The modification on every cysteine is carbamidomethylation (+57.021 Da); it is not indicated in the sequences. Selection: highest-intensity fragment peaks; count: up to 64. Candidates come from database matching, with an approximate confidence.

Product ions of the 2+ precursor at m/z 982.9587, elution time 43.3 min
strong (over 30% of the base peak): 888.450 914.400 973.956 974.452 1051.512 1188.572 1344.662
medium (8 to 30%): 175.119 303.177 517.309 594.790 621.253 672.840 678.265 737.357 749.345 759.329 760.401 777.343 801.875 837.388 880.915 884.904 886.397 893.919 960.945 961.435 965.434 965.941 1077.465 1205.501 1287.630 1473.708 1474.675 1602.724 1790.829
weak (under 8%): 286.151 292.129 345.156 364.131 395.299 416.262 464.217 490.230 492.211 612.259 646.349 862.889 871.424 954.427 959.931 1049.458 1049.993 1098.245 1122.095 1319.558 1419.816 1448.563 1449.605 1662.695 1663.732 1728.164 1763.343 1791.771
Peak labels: 175.119 is y1 +R, 303.177 is y2 +Q, 416.262 is y3 +I, 517.309 is y4 +T, 646.349 is y5 +E, 760.401 is y6 +N, 888.450 is y7 +Q, 1051.512 is y8 +Y, 1188.572 is y9 +H, 594.790 is y9^2, 1287.630 is y10 +V, 1344.662 is y11 +G, 672.840 is y11^2, 1473.708 is y12 +E, 737.357 is y12^2, 1602.724 is y13 +E, 801.875 is y13^2, 837.388 is y14^2 +A, 880.915 is y15^2 +S, 292.129 is b3 +GFS, 492.211 is b5 +AE, 621.253 is b6 +E, 678.265 is b7 +G, 777.343 is b8 +V, 914.400 is b9 +H, 1077.465 is b10 +Y, 1205.501 is b11 +Q, 1319.558 is b12 +N, 286.151 is y2-NH3, 871.424 is y7-NH3, 345.156 is b4-H2O, 759.329 is b8-H2O, 749.345 is a8, 973.956 is precursor-H2O^2, 974.452 is precursor-NH3^2
Best candidate: GFSAEEGVHYQNETIQR, probability 99%
Chemical formula: C84H125N25O30
Theoretical neutral mass: 1963.9024 Da
Mass error: +0.2 ppm
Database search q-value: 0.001
Protein: Pre-mRNA-splicing factor cwf28 (cwf28, O43031)
Organism: Schizosaccharomyces pombe
Precursor neutral mass: 1963.903 Da

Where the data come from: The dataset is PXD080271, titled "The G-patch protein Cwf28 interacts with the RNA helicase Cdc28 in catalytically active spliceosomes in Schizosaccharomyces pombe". The sample originates from Schizosaccharomyces pombe. The sample: strain: h- cwf28-TAP::KanMX4; genotype: Cwf28 C-terminally TAP-tagged; material: tandem affinity purification eluate from cells; treatment: bait: Cwf28-TAP; medium: YE + 5S, 32 °C; extract: tandem affinity purification, tryptic digest. The digestion used trypsin. Note that the data were acquired on LTQ Orbitrap Elite with HCD fragmentation.